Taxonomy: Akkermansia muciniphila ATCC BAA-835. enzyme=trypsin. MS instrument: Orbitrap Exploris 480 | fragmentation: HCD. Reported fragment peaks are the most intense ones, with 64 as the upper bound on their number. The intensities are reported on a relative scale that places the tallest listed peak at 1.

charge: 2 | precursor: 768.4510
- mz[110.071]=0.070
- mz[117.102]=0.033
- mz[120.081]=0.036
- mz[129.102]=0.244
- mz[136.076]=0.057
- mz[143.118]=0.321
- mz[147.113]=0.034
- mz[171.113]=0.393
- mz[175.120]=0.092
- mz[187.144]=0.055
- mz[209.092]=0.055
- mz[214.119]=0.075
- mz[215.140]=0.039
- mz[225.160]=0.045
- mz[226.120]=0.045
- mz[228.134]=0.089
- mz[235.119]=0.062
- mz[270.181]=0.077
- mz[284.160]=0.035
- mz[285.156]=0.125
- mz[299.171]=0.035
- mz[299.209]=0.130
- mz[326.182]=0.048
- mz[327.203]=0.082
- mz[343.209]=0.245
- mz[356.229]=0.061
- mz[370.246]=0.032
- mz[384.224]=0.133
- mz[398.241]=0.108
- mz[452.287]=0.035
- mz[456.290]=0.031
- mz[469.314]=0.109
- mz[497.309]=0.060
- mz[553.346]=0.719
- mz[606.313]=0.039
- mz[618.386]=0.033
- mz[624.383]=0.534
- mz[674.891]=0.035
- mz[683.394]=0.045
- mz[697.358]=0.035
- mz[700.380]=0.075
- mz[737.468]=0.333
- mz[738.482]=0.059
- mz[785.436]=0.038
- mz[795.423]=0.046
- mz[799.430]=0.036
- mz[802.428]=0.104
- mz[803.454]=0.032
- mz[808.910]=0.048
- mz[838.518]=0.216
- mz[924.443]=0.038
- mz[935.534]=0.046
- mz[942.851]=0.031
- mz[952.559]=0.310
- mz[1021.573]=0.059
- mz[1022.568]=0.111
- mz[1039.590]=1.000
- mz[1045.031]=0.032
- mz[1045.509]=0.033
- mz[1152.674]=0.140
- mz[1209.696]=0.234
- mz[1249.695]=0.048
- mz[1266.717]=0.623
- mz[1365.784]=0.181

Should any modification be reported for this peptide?
The answer is no.

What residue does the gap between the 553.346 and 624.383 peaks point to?
The peaks are 71.037 apart, matching alanine (A) with residue mass 71.037.

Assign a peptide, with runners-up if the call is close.
AVVGGISNTLAPLPAR
Reliability: near certain

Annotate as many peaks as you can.
175.12 y1+, 343.21 y3+, 456.29 y4+, 553.35 y5+, 624.38 y6+, 737.47 y7+, 838.52 y8+, 952.56 y9+, 1039.59 y10+, 1152.67 y11+, 1209.70 y12+, 1266.72 y13+, 1365.78 y14+, 683.39 y14++, 171.11 b2+, 270.18 b3+, 327.20 b4+, 384.22 b5+, 497.31 b6+, 799.43 b9+, 326.18 y3-NH3+, 935.53 y9-NH3+, 1021.57 y10-H2O+, 1022.57 y10-NH3+, 1249.70 y13-NH3+, 143.12 a2+, 299.21 a4+, 356.23 a5+, 469.31 a6+, 187.14 TL-CO internal, 214.12 VGG internal, 215.14 TL internal, 228.13 GGI internal

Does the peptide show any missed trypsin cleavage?
Count: 0.